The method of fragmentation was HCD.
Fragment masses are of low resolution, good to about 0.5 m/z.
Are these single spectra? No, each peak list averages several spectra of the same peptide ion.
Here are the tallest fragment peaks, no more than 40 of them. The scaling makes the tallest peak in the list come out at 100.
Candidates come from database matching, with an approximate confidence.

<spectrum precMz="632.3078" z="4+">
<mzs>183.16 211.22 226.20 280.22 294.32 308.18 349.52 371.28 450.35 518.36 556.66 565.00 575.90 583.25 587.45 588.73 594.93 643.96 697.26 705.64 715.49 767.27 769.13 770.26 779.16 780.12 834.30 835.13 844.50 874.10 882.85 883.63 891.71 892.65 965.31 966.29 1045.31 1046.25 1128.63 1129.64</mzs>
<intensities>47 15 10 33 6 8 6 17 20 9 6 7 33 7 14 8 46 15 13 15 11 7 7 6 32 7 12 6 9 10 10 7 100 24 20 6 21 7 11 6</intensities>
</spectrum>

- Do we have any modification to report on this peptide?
  The answer is yes: carbamidomethylation on C6.

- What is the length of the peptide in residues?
  The peptide has 23 residues.

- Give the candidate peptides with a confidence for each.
  1) GGIPIC[Carbamidomethyl]FPQFGSHGNLEQHGFAR: high, 99%

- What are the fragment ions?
  294.32 is y5++ | 450.35 is y4 | 565.00 is y10++ | 587.45 is y5 | 594.93 is y16+++ | 643.96 is y17+++ | 705.64 is y13++ | 715.49 is y6 | 767.27 is y20+++ | 779.16 is y14++ | 844.50 is y7 | 891.71 is y16++ | 965.31 is y17++ | 1045.31 is y18++ | 1128.63 is y10 | 1129.64 is y10 13C

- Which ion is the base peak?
  Identity of m/z 891.71: y16++ - the last 16 residues (PQFGSHGNLEQHGFAR), charge 2+.

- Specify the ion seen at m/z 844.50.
  What appears at m/z 844.50 is y7, namely the last 7 residues (EQHGFAR), charge 1+.

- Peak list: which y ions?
  y4, y5, y6, y7, y10, y13, y14, y16, y17, y18 and y20.